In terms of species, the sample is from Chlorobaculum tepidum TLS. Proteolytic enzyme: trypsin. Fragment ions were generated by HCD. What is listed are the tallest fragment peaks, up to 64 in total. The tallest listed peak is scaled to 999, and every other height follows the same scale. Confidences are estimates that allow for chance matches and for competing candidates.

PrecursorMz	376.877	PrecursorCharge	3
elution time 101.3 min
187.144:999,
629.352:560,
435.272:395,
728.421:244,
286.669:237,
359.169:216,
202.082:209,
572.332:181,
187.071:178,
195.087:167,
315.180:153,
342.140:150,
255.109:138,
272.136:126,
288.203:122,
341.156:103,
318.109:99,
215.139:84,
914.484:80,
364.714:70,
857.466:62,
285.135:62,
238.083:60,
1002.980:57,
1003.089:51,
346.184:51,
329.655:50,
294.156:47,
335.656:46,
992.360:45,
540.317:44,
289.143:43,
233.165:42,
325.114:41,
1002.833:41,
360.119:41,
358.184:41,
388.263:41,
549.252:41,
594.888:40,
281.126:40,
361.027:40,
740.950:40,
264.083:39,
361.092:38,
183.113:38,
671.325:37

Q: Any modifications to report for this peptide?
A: No, there is none to report.

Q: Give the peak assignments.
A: 288.20 is y2 +IR | 435.27 is y3 +F | 572.33 is y4 +H | 286.67 is y4++ | 629.35 is y5 +G | 315.18 is y5++ | 728.42 is y6 +V | 364.71 is y6++ | 857.47 is y7 +E | 914.48 is y8 +G | 215.14 is b2 +TL | 187.14 is a2 | 187.07 is int. GE | 195.09 is int. GH | 285.14 is int. HF | 294.16 is int. VGH

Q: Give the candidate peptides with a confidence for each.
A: TLGEVGHFIR, confident

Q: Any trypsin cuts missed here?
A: None present.

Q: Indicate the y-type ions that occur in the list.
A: y2, y3, y4, y5, y6, y7 and y8.